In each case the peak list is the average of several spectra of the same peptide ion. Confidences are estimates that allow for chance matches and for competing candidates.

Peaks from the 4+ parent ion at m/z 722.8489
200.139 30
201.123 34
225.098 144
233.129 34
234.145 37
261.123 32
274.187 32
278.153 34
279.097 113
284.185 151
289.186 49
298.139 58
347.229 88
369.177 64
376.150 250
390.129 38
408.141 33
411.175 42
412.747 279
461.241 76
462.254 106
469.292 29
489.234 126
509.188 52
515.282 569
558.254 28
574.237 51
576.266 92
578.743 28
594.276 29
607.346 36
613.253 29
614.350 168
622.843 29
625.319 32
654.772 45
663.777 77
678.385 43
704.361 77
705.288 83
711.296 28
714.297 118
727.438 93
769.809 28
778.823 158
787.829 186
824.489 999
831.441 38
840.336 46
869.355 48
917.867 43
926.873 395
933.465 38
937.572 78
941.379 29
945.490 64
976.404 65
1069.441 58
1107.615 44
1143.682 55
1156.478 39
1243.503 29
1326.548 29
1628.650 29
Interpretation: SHWYHETQSSTTEYDVLPLVPEAAK (0.99)
PTMs: none
Elemental formula: C130H190N32O43
Share of listed intensity explained: 72%
Cleavages seen: 18 of 24
Source protein: Uncharacterized protein YciW (yciW, P76035)
Taxon: Escherichia coli
Residues the ladder does not order: S1-H2, T11-E13, P21-E22, A23-K25
Peak labels:
| m/z | ion |
|---|---|
| 824.489 | y8 |
| 515.282 | y5 |
| 926.873 | b15²⁺ |
| 412.747 | y8²⁺ |
| 787.829 | b13²⁺ |
| 614.350 | y6 |
| 778.823 | b13-H2O²⁺ |
| 225.098 | b2 |
| 714.297 | b12-H2O²⁺ |
| 279.097 | int(YD) |
| 727.438 | y7 |
| 937.572 | y9 |
| 663.777 | b11-H2O²⁺ |
| 976.404 | b16²⁺ |
| 369.177 | int(PEAA) |
| 1069.441 | b8 |
| 298.139 | int(PEA) |
| 509.188 | int(TEYD) |
| 574.237 | b4 |
| 289.186 | y3 |
| 869.355 | b14²⁺ |
| 840.336 | b6 |
| 917.867 | b15-H2O²⁺ |
| 411.175 | b3 |
| 1156.478 | b9 |
| 390.129 | int(EYD-H2O) |
| 607.346 | int(PLVPEA) |
| 201.123 | y2-NH3 |
| 408.141 | int(EYD) |
| 200.139 | y2-H2O |
| 1243.503 | b10 |
| 1326.548 | b11-H2O |
| 613.253 | b10-H2O²⁺ |
| 469.292 | y9²⁺ |
| 941.379 | b7 |
| 711.296 | b5 |
| 578.743 | b9²⁺ |

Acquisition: This sample is of Escherichia coli origin. The experiment used HCD for fragmentation.